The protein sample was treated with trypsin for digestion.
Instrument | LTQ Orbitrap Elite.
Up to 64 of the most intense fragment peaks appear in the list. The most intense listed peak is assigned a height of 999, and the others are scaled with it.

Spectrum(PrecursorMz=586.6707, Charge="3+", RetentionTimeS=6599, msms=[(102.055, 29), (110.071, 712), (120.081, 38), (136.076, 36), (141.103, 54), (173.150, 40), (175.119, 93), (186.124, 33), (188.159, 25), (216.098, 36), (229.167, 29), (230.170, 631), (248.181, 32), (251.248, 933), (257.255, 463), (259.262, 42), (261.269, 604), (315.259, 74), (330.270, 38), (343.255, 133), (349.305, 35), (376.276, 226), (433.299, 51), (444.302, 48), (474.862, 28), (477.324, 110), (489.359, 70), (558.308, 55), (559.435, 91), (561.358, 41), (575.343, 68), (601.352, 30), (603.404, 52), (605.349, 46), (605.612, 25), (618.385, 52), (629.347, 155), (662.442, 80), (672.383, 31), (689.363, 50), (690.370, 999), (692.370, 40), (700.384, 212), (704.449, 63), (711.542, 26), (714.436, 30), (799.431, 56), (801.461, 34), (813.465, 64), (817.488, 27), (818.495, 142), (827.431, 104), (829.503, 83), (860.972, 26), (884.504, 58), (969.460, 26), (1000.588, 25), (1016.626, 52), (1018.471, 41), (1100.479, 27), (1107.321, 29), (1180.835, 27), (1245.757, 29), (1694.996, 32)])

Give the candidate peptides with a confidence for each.
[TMT6plex]-LTMDHINTNLK[TMT6plex]
Assignment confidence: high
Other possibilities: nothing close

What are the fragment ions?
376.276 y1; 489.359 y2; 603.404 y3; 704.449 y4; 818.495 y5; 343.255 b1; 444.302 b2; 575.343 b3; 690.370 b4; 827.431 b5; 801.461 y5-NH3; 315.259 a1; 799.431 a5; 110.071 H immonium; 230.170 cleaved tag

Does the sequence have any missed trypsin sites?
None present.